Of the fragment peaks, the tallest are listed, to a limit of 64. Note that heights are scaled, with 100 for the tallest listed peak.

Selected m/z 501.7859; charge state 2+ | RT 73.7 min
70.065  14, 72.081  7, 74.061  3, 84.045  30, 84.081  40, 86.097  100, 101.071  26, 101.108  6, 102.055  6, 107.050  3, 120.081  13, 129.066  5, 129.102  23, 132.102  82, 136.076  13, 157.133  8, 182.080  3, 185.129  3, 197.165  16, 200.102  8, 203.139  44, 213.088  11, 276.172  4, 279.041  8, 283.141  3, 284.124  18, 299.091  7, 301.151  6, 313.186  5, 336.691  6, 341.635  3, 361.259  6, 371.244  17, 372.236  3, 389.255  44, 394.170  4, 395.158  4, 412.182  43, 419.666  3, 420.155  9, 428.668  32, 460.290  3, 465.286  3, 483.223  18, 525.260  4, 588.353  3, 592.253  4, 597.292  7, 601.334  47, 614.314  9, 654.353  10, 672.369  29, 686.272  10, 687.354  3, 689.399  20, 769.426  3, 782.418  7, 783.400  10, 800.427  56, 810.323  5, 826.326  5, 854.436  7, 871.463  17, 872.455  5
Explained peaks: 70.065 -> P immonium, 84.045 -> Q-NH3 immonium, 84.081 -> K-NH3 immonium, 86.097 -> L/I immonium, 101.071 -> Q immonium, 101.108 -> a1, 120.081 -> F immonium, 132.102 -> y1, 185.129 -> y2-H2O, 200.102 -> AQ internal, 203.139 -> y2, 213.088 -> PD internal, 276.172 -> b2, 284.124 -> PDA internal, 313.186 -> y3-H2O, 336.691 -> b6++, 361.259 -> a3, 371.244 -> b3-H2O, 389.255 -> b3, 412.182 -> PDAQ internal, 483.223 -> PDAQA internal, 597.292 -> y6-NH3, 601.334 -> b5, 614.314 -> y6, 654.353 -> b6-H2O, 672.369 -> b6, 782.418 -> b7-H2O, 783.400 -> b7-NH3, 800.427 -> b7, 854.436 -> b8-NH3, 871.463 -> b8
Rank 1: KFLPDAQAL (confidence 0.99)
Mods: none | Calculated monoisotopic mass: 1001.5546 Da | Explained intensity: 76% | Backbone bonds with an ion: 6 of 8 | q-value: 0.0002 | From protein: Ubiquitin carboxyl-terminal hydrolase 34 (USP34, Q70CQ2) | Position in protein: 1705-1713

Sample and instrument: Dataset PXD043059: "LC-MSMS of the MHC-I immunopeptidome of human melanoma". Sample species: Homo sapiens. Conditions of this sample: extract: MHC class I immunoprecipitated peptides. Which protease was used? None; the peptides were measured undigested. The data come from orbitrap.